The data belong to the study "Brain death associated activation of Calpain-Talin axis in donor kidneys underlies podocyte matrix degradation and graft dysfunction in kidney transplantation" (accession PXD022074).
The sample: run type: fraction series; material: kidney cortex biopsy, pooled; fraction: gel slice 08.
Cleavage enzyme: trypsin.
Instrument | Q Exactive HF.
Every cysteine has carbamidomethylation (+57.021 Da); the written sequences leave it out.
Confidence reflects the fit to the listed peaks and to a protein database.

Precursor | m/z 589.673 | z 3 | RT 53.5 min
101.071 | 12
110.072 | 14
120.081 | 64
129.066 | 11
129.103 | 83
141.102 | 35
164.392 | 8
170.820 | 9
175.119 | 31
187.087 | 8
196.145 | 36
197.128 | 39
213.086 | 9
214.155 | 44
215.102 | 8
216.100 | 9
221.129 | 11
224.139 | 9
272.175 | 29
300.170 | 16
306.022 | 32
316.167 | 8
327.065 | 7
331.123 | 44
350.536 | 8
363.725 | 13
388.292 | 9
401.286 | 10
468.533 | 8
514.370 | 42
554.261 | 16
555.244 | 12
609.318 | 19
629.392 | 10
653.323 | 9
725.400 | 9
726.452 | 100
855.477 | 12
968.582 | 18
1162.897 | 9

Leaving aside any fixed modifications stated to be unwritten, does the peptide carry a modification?
No, none to report.

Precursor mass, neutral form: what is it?
Mass (neutral) 1765.997 Da, computed as (m/z − 1.00728) × 3.

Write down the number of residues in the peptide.
Residues: 15.

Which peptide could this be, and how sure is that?
QISQDVKLEPDILLR (confidence 99%)

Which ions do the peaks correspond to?
726.45	y6
214.16	a2
331.12	int. SQD
514.37	y4
175.12	y1
968.58	y8
554.26	b5-H2O
363.73	y6²⁺
555.24	b5-NH3
855.48	y7
101.07	a1
629.39	y5
401.29	y3
653.32	b6-H2O
224.14	b2-H2O

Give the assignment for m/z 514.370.
The identity of the m/z 514.370 peak is y4: the last 4 residues (ILLR), charge 1+.

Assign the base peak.
The ion at m/z 726.452 is y6, corresponding to the last 6 residues (PDILLR), charge 1+.

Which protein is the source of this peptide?
AMP deaminase 2 (AMPD2, Q01433), residues 112 to 126.